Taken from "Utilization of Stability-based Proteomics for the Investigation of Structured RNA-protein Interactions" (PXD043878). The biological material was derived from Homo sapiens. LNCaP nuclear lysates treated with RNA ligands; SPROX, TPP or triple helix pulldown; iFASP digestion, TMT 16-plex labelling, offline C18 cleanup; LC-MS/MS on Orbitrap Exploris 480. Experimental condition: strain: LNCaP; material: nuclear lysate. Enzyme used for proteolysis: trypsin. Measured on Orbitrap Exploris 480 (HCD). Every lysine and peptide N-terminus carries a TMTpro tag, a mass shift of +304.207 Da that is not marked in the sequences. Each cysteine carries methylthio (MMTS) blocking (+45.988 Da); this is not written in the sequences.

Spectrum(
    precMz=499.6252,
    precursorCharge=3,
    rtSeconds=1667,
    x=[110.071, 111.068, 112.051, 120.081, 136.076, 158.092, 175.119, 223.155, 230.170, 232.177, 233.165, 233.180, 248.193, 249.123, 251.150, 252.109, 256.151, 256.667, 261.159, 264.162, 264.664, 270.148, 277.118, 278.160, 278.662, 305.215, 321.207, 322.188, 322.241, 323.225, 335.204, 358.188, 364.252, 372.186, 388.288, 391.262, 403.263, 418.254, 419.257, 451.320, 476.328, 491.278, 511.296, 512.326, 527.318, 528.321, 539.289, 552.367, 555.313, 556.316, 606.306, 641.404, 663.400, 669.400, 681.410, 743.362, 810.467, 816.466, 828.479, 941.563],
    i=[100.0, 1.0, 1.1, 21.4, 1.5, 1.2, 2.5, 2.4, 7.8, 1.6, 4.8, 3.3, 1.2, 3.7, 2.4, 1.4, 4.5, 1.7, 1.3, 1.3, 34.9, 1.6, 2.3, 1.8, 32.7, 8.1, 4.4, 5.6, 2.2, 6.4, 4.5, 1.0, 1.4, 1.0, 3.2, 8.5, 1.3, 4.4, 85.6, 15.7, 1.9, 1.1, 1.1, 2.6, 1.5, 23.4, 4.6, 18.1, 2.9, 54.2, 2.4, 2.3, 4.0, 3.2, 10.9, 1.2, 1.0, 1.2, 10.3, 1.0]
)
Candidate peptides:
#1 NHLFETK, probability 99%
Modified residues: only the fixed ones
Elemental formula: C56[13C]14H111N13[15N]4O18
Theoretical neutral mass: 1495.8644 Da
Precursor mass error: -7.1 ppm
Observed mass: 1495.854 Da
Termini: one end was not made by the enzyme
Order not shown by the fragments: none
Labelled peaks: y1 451.320, y2 552.367, y3 681.410, y4 828.479, y5 941.563, b1 419.257, b2 556.316, b2²⁺ 278.662, b3 669.400, b3²⁺ 335.204, b4 816.466, y3-H2O 663.400, y4-H2O 810.467, b2-NH3 539.289, b2-NH3²⁺ 270.148, a1 391.262, a2 528.321, a3 641.404, HL-CO internal 223.155, LF-CO internal 233.165, FE-CO internal 249.123, HL internal 251.150, LF internal 261.159, FE internal 277.118, imm(H) 110.071, imm(F) 120.081, whole tag 305.215